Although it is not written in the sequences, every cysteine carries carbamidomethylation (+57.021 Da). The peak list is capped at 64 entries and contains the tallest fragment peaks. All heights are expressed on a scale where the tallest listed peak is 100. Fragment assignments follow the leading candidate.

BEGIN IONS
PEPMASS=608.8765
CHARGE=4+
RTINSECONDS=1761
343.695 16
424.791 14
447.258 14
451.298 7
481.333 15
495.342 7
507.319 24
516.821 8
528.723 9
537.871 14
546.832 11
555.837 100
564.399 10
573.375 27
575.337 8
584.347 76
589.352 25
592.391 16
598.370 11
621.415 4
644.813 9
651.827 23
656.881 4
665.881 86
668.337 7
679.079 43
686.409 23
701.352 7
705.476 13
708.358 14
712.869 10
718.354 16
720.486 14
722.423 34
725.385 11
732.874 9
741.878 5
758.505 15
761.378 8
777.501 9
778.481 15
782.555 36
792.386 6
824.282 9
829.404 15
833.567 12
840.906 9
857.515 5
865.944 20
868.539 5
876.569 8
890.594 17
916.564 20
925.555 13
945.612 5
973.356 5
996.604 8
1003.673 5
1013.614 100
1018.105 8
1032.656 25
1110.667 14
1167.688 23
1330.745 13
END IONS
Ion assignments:
y5 573.38
y9 916.56
y10 1013.61
y11 1110.67
y11++ 555.84
y12 1167.69
y12++ 584.35
y13 1330.75
y13++ 665.88
y14++ 722.42
y20++ 1018.11
y20+++ 679.08
y23+++ 778.48
b6 592.39
b7 720.49
b8 777.50
b9 876.57
y11-H2O++ 546.83
y12-H2O++ 575.34
y13-H2O++ 656.88
b18-H2O++ 857.52
int. LLYG 447.26
Putative IDs:
#1 VGIKPPKGVLLYGPPGTGKTLLAR | near certain, 99%
Elemental formula: C114H194N30O28
Precursor error: +3.7 ppm
Bonds covered: 13 of 23
Order taken from the database: G2-K4, G16-K19, T20-R24

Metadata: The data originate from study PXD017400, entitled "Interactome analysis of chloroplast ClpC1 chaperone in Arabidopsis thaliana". The sample was taken from Arabidopsis thaliana. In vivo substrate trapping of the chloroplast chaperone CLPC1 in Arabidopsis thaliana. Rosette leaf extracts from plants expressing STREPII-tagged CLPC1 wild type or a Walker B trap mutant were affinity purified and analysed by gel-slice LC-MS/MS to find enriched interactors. Recorded for this sample: material: rosette leaf, StrepTactin affinity eluate. The protease used was trypsin. Instrument | Q Exactive.